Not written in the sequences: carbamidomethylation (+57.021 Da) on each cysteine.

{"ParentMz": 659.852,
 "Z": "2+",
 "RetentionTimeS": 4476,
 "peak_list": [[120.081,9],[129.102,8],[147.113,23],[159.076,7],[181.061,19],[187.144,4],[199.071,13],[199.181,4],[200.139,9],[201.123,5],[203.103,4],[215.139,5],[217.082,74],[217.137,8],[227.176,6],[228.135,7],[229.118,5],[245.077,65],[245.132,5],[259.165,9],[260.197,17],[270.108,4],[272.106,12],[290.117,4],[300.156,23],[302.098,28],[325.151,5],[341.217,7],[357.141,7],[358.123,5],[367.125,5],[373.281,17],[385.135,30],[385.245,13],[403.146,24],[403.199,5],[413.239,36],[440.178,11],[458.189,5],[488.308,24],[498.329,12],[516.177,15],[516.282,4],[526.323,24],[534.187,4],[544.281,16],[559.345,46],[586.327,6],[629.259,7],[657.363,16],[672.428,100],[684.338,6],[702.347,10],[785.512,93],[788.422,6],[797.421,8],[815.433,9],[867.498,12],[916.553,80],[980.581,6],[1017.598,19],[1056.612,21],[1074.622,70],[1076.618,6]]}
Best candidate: DEGTMILADLIK, probability 0.99
Modified residues: none; Calculated mass: 1317.6850 Da; Backbone bonds with an ion: 10 of 11
Marked peaks:
y6 672.428
y7 785.512
y8 916.553
a2 217.082
y10 1074.622
b2 245.077
y5 559.345
internal ILAD 413.239
b4-H2O 385.135
b3 302.098
y4 488.308
b4 403.146
y1 147.113
internal LAD 300.156
y10-H2O 1056.612
y9 1017.598
y2 260.197
y3 373.281
b5-H2O 516.177
internal GTM-H2O 272.106
internal MI-CO 217.137
y1-H2O 129.102
b6-H2O 629.259
internal GT 159.076
internal IL 227.176
internal DL-CO 201.123
internal GTMI 403.199
internal MI 245.132
internal DL 229.118
b5 534.187
internal IL-CO 199.181
internal GTM 290.117

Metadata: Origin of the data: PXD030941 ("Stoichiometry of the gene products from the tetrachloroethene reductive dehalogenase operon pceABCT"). Protease: trypsin. For these measurements the instrument was Orbitrap Exploris 480.